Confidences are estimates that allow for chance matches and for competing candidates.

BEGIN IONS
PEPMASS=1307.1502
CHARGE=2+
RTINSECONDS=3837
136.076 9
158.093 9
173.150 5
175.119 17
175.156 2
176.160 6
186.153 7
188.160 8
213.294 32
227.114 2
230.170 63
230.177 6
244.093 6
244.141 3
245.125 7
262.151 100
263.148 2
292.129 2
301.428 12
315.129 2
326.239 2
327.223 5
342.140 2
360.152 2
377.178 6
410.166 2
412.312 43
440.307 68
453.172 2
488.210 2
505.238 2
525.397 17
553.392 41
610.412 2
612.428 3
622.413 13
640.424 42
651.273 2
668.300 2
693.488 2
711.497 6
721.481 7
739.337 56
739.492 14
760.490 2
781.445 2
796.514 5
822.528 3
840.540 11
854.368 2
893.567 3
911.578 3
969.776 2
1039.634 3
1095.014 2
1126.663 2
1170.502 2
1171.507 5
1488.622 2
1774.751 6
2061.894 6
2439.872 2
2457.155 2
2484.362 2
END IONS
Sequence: [+229.1629]-PLISVTAQSSTESTQDAYQDSR 0.99
Modified residues: a TMT 6/10/11-plex tag on the N-terminus | Theoretical neutral mass: 2612.2769 Da | Backbone bonds with an ion: 17 of 21 | Species: Mus musculus
Ions assigned: 175.119 [y1]; 262.151 [y2]; 377.178 [y3]; 505.238 [y4]; 668.300 [y5]; 739.337 [y6]; 854.368 [y7]; 1170.502 [y10]; 327.223 [b1]; 440.307 [b2]; 553.392 [b3]; 640.424 [b4]; 739.492 [b5]; 840.540 [b6]; 911.578 [b7]; 1039.634 [b8]; 1126.663 [b9]; 158.093 [y1-NH3]; 244.141 [y2-H2O]; 245.125 [y2-NH3]; 360.152 [y3-NH3]; 488.210 [y4-NH3]; 651.273 [y5-NH3]; 622.413 [b4-H2O]; 721.481 [b5-H2O]; 822.528 [b6-H2O]; 893.567 [b7-H2O]; 412.312 [a2]; 525.397 [a3]; 612.428 [a4]; 711.497 [a5]; 244.093 [internal QD]; 292.129 [internal YQ]; 315.129 [internal QDA]; 136.076 [immonium Y]; 230.170 [whole tag]

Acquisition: Source organism: Mus musculus. Recorded for this sample: run type: fraction series; material: hippocampus; time: 12 months of age; extract: RIPA-insoluble fraction (8 M urea, 2% SDS); tmt mix: wild type and N40K transgenic; fraction: 15. Protease for the digest: trypsin. Tandem mass spectra were obtained on Q Exactive HF by means of HCD fragmentation.